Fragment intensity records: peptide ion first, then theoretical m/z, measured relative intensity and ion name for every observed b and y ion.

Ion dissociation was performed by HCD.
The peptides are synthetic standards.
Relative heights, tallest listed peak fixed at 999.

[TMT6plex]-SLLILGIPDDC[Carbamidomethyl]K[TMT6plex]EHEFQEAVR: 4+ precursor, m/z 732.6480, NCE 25
543.370	83	b3
592.956	28	y12(3+)
656.454	166	b4
663.649	500	y14(3+)
720.351	55	y16(3+)
727.066	55	b15(3+)
749.394	28	y6
758.046	55	y17(3+)
769.539	55	b5
826.560	444	b6
939.644	166	b7
946.444	28	y13(2+)
994.970	999	y14(2+)
1080.023	111	y16(2+)

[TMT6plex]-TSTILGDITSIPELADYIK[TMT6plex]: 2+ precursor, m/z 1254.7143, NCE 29
331.218	50	b1
376.276	250	y1
418.250	40	b2
489.360	80	y2
519.298	90	b3
632.382	240	b4
652.423	330	y3
745.466	280	b5
767.450	70	y4
802.487	80	b6
838.487	80	y5
917.514	430	b7
951.571	70	y6
1030.598	210	b8
1131.646	170	b9
1177.667	999	y8
1218.678	200	b10
1290.751	100	y9
1331.762	440	b11
1377.783	140	y10
1478.830	170	y11
1557.857	40	b13
1591.914	200	y12
1670.941	30	b14
1706.941	40	y13
1741.979	20	b15
1763.963	150	y14
1857.005	90	b16
1877.047	90	y15
1990.131	10	y16

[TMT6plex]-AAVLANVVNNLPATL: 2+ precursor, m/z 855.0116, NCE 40
132.102	30	y1
233.150	260	y2
301.207	120	b1
304.187	30	y3
372.244	310	b2
401.239	190	y4
471.313	619	b3
584.397	619	b4
655.434	559	b5
769.477	999	b6
868.545	380	b7
967.614	110	b8
1081.657	50	b9
1195.700	40	b10

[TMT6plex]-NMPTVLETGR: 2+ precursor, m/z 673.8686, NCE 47
175.119	579	y1
232.140	140	y2
333.188	370	y3
344.213	999	b1
462.231	60	y4
475.254	390	b2
575.315	70	y5
673.354	250	b4
772.422	150	b5
775.431	30	y7
872.484	130	y8
885.507	40	b6
1003.524	30	y9

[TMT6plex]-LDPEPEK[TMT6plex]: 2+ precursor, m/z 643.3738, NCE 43
343.254	250	b1
376.276	390	y1
458.281	999	b2
505.318	70	y2
555.334	20	b3
602.371	749	y3
684.377	110	b4
731.414	60	y4
828.466	360	y5
910.472	20	b6
943.493	30	y6

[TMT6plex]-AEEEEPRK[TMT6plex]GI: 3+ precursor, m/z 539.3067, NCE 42
132.102	10	y1
189.123	10	y2
301.207	100	b1
400.271	999	y5(2+)
430.250	180	b2
464.793	60	y6(2+)
529.314	90	y7(2+)
535.769	20	b7(2+)
546.381	120	y3
559.292	250	b3
593.835	40	y8(2+)
658.356	40	y9(2+)
688.335	320	b4
799.535	20	y5
817.378	220	b5

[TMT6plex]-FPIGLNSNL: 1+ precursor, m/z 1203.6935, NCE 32
246.145	20	y2
333.177	20	y3
377.239	999	b1
447.220	30	y4
474.291	200	b2
587.375	390	b3
617.325	30	y6
644.397	390	b4
730.409	10	y7
757.481	240	b5
827.462	370	y8
871.524	190	b6
958.556	70	b7
1072.599	100	b8

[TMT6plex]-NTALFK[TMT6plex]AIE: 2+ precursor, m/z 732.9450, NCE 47
344.213	509	b1
345.223	70	y4(2+)
445.261	659	b2
516.298	999	b3
567.358	130	b6(2+)
602.876	20	b7(2+)
629.382	639	b4
689.440	190	y4
776.450	210	b5
836.508	80	y5
949.592	50	y6
1020.629	40	y7

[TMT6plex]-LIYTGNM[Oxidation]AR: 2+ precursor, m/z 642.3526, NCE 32
175.119	490	y1
246.156	140	y2
343.254	999	b1
456.338	629	b2
564.256	50	y5
619.402	340	b3
665.304	120	y6
720.449	250	b4
777.471	170	b5
828.367	340	y7
891.514	400	b6
941.451	370	y8
1038.549	140	b7
1109.586	90	b8

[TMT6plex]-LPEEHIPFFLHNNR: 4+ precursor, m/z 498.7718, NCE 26
175.119	10	y1
270.635	130	y4(2+)
289.162	20	y2
327.178	40	y5(2+)
343.254	60	b1
348.851	10	y8(3+)
400.712	40	y6(2+)
403.205	150	y3
418.229	799	b5(2+)
432.232	100	y10(3+)
474.246	60	y7(2+)
474.771	260	b6(2+)
522.772	999	y8(2+)
530.627	20	b11(3+)
540.264	250	y4
550.611	20	y13(3+)
569.350	170	b3
579.314	150	y9(2+)
596.832	130	b8(2+)
647.844	30	y10(2+)
653.348	80	y5
670.366	130	b9(2+)
698.392	260	b4
726.908	50	b10(2+)
800.416	90	y6
835.451	80	b5
947.485	30	y7
948.535	70	b6
1044.537	30	y8

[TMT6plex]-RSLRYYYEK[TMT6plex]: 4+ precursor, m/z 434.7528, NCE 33
188.642	10	y1(2+)
193.639	101	b1(2+)
237.155	20	b2(2+)
248.168	81	b4(3+)
293.697	10	b3(2+)
302.522	50	b5(3+)
356.877	101	b6(3+)
371.748	71	b4(2+)
376.276	999	y1
411.231	81	b7(3+)
453.280	40	b5(2+)
454.245	212	b8(3+)
505.318	747	y2
534.811	40	b6(2+)
616.343	30	b7(2+)
632.350	71	y7(2+)
668.382	141	y3
675.866	81	y8(2+)
680.864	101	b8(2+)
831.445	30	y4

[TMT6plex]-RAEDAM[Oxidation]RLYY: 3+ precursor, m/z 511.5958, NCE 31
182.081	260	y1
193.639	50	b1(2+)
229.158	20	b2(2+)
293.679	180	b3(2+)
345.145	110	y2
351.193	999	b4(2+)
386.711	70	b5(2+)
460.229	60	b6(2+)
538.279	30	b7(2+)
594.821	20	b8(2+)
614.330	100	y4
676.353	20	b9(2+)
761.365	30	y5
832.402	130	y6
947.429	20	y7

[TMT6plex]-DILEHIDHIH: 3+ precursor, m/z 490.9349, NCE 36
156.077	999	y1
269.161	120	y2
345.197	150	b1
386.198	50	y6(2+)
406.220	40	y3
419.237	310	b5(2+)
458.281	230	b2
475.779	30	b6(2+)
507.262	10	y8(2+)
521.247	60	y4
533.293	300	b7(2+)
571.365	180	b3
601.822	120	b8(2+)
634.331	50	y5
658.364	10	b9(2+)
700.408	310	b4
771.390	10	y6
837.467	70	b5
950.551	30	b6
1065.578	70	b7

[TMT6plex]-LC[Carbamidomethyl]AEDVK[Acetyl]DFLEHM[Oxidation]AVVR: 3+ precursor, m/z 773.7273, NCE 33
175.119	400	y1
274.187	140	y2
343.254	170	b1
364.697	220	y6(2+)
373.256	90	y3
429.219	90	y7(2+)
444.293	260	y4
544.286	340	b7(2+)
559.295	140	y9(2+)
574.322	110	b3
591.328	200	y5
601.800	130	b8(2+)
701.861	200	y11(2+)
703.365	270	b4
728.387	360	y6
751.395	110	y12(2+)
818.392	929	b5
857.430	430	y7
864.927	240	b12(2+)
917.460	999	b6
970.514	180	y8
1087.566	160	b7
1117.582	140	y9
1202.592	509	b8
1232.609	180	y10
1349.661	130	b9